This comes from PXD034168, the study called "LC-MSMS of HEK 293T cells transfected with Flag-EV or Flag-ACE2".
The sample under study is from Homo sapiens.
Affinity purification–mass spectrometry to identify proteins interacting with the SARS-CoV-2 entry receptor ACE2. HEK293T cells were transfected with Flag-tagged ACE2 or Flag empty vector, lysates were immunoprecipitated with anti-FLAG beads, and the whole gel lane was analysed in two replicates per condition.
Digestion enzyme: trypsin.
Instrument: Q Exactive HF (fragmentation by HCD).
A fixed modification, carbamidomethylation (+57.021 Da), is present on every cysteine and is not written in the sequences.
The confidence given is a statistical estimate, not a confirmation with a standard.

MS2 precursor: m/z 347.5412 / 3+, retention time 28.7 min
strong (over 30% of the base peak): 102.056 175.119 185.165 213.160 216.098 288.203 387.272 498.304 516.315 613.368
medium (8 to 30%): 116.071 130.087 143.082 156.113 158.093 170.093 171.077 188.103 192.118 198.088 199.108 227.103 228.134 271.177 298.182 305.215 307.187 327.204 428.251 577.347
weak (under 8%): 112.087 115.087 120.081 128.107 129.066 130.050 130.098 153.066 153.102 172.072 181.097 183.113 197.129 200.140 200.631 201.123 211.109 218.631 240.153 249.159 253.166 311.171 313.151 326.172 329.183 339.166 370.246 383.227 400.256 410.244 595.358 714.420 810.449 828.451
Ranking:
1. VINTPEVLR | tentative, 50%
Peaks accounted for:
mz,ion
102.056,imm. E
112.087,imm. R-17
158.093,y1-17
175.119,y1
181.097,internal-TP-18
185.165,a2
188.103,internal-NT-28
198.088,internal-NT-18
199.108,internal-TP
200.140,internal-IN-28
213.160,b2
216.098,internal-NT
227.103,internal-PE
228.134,internal-IN
271.177,y2-17
288.203,y2
298.182,y5-18^2+
307.187,y5^2+
311.171,internal-INT-18
313.151,internal-NTP
326.172,internal-PEV
327.204,b3
329.183,internal-INT
370.246,y3-17
387.272,y3
400.256,a4
410.244,b4-18
428.251,b4
498.304,y4-18
516.315,y4
595.358,y5-18
613.368,y5
714.420,y6
810.449,y7-18
828.451,y7